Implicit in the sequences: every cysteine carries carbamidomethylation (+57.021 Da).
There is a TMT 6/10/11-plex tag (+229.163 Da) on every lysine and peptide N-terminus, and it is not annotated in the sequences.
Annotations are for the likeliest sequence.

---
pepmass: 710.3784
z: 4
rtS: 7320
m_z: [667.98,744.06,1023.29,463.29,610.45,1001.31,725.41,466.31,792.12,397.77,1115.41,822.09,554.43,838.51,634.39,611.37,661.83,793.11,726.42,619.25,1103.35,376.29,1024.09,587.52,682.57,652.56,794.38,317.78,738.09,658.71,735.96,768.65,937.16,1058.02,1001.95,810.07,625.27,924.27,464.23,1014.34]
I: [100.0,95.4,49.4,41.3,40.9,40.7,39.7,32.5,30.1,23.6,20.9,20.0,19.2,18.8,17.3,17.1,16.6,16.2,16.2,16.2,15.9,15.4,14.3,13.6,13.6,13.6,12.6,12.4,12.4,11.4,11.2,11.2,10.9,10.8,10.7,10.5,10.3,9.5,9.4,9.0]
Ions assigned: 317.78 is b4²⁺ | 376.29 is y1 | 397.77 is b5²⁺ | 463.29 is y2 | 464.23 is y2 13C | 466.31 is b2 | 554.43 is b8²⁺ | 587.52 is b14³⁺ | 610.45 is y3 | 611.37 is y3 13C | 625.27 is b15³⁺ | 634.39 is b4 | 652.56 is y9²⁺ or b10-H2O²⁺ | 667.98 is b16³⁺ | 682.57 is y16³⁺ | 725.41 is y4 | 726.42 is y4 13C | 735.96 is y17³⁺ | 744.06 is b18³⁺ | 768.65 is b12²⁺ | 792.12 is y19³⁺ | 794.38 is b5 | 810.07 is y12²⁺ | 822.09 is b20³⁺ | 838.51 is y5 | 924.27 is y14²⁺ | 937.16 is b15²⁺ | 1001.31 is b16²⁺ | 1023.29 is y16²⁺ | 1058.02 is b17²⁺ | 1103.35 is y17²⁺ | 1115.41 is b18²⁺
Call: VHPACPTDLTVDHSLQIDFSK - very high, 99%
PTMs: only the fixed ones
Monoisotopic mass: 2837.4788 Da
Explained intensity: 88%
Cleavages seen: 14 of 20
Source protein: Iron-responsive element-binding protein 2 (IREB2, P48200)

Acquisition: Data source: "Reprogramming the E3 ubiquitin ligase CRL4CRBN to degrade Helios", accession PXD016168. In terms of species, the sample is from Homo sapiens. Sample details: run type: fraction series; strain: Jurkat; material: cells; health: T-cell acute lymphoblastic leukemia cell line; time: 4 hours; tmt channels: vehicle (DMSO) x3, ALV1 1 µM, ALV2 1 µM; fraction: 1. Enzymatic digestion was performed using trypsin. The peptide ions were fragmented by CID; the mass spectrometer was Orbitrap Fusion Lumos. Fragment masses are of low resolution, good to about 0.5 m/z.